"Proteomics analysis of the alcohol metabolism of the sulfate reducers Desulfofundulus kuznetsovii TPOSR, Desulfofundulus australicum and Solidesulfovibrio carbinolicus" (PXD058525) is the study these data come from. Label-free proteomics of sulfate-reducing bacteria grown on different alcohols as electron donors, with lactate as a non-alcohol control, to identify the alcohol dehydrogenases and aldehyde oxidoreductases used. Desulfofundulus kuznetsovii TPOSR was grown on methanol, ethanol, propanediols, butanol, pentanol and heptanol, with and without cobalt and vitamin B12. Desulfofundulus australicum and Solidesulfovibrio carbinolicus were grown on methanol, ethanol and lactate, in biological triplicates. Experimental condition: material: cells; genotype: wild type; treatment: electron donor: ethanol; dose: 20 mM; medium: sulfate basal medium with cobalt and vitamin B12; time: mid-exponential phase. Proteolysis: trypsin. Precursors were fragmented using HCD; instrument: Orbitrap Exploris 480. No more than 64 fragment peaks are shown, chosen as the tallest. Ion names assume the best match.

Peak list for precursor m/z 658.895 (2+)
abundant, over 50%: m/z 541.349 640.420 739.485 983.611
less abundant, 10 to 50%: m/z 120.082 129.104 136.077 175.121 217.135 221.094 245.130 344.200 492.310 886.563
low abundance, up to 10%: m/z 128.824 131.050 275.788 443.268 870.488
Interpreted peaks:
  175.121 y1
  541.349 y5
  640.420 y6
  739.485 y7
  886.563 y8
  983.611 y9
  492.310 y9^2
  221.094 b2
  217.135 internal-PF-CO
  245.130 internal-PF
  344.200 internal-PFV
  443.268 internal-PFVV
  120.082 imm. F
  136.077 imm. Y
Assignment: YGIPFVVPVAVR 99%
Formula: C65H101N15O14 | Monoisotopic mass: 1315.7652 Da | Protein: ABC transporter substrate-binding protein (C3Y92_10905, A0A4P6HKE9) | Protein positions: 127-138 | Stretches of unproven order: Y1-G2, P8-V11